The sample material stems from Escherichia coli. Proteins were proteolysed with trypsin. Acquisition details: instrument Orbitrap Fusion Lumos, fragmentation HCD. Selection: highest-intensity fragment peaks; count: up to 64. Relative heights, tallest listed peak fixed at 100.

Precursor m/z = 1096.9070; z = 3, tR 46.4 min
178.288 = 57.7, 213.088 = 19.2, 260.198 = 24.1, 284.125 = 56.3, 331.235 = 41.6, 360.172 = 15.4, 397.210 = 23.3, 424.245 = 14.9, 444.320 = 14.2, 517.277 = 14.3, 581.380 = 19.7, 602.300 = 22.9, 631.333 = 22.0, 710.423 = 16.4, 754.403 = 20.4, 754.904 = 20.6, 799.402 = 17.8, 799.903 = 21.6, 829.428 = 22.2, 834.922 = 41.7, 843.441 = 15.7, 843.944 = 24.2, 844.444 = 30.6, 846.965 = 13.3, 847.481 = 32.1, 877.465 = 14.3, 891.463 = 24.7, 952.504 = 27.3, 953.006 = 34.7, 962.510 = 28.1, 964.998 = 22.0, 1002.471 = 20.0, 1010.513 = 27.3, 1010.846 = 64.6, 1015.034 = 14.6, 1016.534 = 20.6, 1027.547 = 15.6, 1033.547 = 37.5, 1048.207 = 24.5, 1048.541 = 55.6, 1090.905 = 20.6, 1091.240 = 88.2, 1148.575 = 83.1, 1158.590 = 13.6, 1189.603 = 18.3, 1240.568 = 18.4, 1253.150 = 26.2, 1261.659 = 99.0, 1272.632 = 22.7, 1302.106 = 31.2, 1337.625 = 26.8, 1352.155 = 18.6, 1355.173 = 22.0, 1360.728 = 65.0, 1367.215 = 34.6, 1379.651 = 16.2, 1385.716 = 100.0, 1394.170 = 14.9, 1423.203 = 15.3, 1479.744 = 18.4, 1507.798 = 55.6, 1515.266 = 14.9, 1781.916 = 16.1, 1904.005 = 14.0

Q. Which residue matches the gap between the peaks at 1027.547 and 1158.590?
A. A difference of 131.043 is observed; it matches methionine (M), residue mass 131.040.

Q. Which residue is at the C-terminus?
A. Lysine, i.e. K.

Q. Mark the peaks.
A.
213.088,int PD
260.198,y2
284.125,int PDA
331.235,y3
397.210,int LPDA
424.245,y7++
444.320,y4
517.277,y9++
581.380,y5
631.333,y11++
710.423,y6
754.403,y13++
754.904,y13++ isotope
799.402,b16++
799.903,b16++ isotope
834.922,b17++
847.481,y7
891.463,b18++
952.504,y17++
953.006,y17++ isotope
962.510,y8
964.998,b19++
1010.513,b10-NH3
1027.547,b10
1033.547,y9
1090.905,p-H2O+++
1091.240,p-NH3+++
1148.575,y10
1158.590,b11
1253.150,y23++
1261.659,y11
1272.632,b13
1360.728,y12
1385.716,b14
1423.203,b27++
1479.744,b28++
1507.798,y13
1515.266,b29++
1781.916,b18
1904.005,y17

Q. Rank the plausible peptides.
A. LENSLGGIKDMGGLPDALFVIDADHEHIAIK
How sure: very high

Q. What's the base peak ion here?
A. Assignment for m/z 1385.716: b14, i.e. the first 14 residues (LENSLGGIKDMGGL), charge 1+.